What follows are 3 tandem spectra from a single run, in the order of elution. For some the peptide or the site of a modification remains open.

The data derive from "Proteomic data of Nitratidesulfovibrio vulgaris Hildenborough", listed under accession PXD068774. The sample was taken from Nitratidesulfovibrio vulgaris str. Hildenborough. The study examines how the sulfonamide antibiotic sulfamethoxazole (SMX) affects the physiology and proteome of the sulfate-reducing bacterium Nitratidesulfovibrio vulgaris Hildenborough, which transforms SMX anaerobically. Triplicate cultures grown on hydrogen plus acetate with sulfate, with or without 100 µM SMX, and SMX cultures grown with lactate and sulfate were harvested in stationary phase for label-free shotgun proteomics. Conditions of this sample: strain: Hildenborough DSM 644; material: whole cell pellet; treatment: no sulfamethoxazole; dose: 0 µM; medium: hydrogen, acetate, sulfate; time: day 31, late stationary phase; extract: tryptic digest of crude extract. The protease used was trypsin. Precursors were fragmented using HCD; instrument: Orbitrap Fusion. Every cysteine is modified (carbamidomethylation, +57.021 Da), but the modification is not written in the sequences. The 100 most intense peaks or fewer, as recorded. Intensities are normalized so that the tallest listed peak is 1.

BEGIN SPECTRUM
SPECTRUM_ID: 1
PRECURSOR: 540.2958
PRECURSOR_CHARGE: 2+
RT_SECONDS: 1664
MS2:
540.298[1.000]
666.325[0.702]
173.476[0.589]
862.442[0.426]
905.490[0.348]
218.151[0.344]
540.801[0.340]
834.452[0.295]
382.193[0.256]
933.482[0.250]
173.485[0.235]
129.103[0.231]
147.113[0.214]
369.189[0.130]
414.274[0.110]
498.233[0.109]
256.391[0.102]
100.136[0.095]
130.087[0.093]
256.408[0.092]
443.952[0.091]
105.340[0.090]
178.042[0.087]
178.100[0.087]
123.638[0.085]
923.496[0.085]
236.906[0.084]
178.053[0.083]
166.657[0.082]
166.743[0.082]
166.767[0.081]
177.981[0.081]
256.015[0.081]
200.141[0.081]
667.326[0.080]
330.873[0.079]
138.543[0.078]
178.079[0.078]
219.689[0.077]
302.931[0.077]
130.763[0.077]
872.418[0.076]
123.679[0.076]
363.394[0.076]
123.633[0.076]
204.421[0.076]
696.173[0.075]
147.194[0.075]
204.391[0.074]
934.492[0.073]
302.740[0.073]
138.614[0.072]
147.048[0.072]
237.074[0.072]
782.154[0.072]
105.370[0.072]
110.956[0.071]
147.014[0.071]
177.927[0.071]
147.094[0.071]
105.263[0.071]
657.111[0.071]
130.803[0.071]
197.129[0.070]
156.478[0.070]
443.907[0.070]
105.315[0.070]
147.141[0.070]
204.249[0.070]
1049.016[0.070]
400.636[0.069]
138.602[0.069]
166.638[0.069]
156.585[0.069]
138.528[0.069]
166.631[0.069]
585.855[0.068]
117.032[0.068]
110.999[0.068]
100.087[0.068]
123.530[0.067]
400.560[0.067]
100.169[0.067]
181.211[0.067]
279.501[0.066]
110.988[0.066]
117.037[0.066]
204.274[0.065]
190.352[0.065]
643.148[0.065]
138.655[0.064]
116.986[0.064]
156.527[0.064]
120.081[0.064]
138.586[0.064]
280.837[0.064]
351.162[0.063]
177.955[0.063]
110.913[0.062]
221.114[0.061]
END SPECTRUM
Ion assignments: 147.113 (y1 +K), 218.151 (y2 +A), 414.274 (y4 +PV), 923.496 (y9), 369.189 (b3 +RPD), 498.233 (b4 +E), 666.325 (b6 +PA), 382.193 (b7²⁺ +P), 862.442 (b8 +V), 933.482 (b9 +A), 129.103 (y1-H2O), 130.087 (y1-NH3), 200.141 (y2-H2O), 834.452 (a8), 905.490 (a9), 540.298 (precursor²⁺), 540.801 (precursor²⁺ isotope), 667.326 (b6 isotope), 934.492 (b9 isotope)
Peptide candidates: {"RPDEPAPVAK": "99%"}
Backbone bonds with an ion: 7 of 9 | Protein match: Translation initiation factor IF-2 (infB, Q72ER1)

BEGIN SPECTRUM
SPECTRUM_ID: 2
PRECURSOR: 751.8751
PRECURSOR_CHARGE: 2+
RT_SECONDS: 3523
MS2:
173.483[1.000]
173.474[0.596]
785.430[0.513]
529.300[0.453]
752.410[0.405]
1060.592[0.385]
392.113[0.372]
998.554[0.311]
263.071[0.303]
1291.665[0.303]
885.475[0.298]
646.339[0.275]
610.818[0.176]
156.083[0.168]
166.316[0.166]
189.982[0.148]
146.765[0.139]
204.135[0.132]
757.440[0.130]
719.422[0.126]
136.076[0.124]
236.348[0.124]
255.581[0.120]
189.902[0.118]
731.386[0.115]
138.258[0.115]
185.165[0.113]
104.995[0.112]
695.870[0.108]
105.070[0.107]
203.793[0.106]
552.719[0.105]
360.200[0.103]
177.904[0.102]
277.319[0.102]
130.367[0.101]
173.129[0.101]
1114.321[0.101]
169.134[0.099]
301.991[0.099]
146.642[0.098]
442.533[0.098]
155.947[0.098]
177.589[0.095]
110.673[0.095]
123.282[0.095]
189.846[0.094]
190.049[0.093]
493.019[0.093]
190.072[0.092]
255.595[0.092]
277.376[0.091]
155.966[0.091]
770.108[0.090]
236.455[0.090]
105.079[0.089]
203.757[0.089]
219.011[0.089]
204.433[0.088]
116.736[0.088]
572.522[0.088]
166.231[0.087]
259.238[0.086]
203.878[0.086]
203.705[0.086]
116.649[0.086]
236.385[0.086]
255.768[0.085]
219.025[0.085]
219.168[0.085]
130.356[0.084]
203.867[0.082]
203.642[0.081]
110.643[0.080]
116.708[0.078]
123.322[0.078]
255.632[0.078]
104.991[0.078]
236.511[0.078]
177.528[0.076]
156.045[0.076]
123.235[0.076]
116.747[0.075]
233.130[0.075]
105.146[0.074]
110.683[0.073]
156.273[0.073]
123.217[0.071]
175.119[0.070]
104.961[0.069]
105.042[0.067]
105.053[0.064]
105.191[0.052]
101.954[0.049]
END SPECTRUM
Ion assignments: 204.135 (y2 +GK), 529.300 (y5 +PEV), 885.475 (y8 +LQD), 998.554 (y9 +L), 263.071 (b2 +M(+15.99)D), 392.113 (b3 +E)
Peptide candidates: {"M(+15.99)DELLLQDPEVGK": "90%"}
Backbone bonds with an ion: 6 of 12 | Protein match: Serine hydroxymethyltransferase (glyA, Q72CT0)

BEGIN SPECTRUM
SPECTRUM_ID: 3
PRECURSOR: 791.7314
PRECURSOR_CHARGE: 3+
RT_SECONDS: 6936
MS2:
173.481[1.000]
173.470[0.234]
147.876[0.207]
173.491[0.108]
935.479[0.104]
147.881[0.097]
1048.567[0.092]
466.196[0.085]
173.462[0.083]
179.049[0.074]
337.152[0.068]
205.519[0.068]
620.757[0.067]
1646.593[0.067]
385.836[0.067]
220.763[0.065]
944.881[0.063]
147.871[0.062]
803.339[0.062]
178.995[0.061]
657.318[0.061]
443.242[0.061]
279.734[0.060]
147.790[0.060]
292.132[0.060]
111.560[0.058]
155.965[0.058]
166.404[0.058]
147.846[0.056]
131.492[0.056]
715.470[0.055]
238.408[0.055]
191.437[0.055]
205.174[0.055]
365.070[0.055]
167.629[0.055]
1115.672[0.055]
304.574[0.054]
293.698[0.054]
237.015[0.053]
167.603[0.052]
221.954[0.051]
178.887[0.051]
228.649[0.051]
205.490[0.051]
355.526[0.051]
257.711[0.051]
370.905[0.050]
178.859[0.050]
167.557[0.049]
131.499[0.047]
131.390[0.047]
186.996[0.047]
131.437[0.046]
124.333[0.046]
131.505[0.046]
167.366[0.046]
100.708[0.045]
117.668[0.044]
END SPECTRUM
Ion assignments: 935.479 (y9), 1048.567 (y10 +L), 337.152 (b3 +(-17.03)-QPQ), 466.196 (b4 +E)
Peptide candidates: {"(-17.03)-QPQELITCGMALLGNTQTSLSK": "60%"}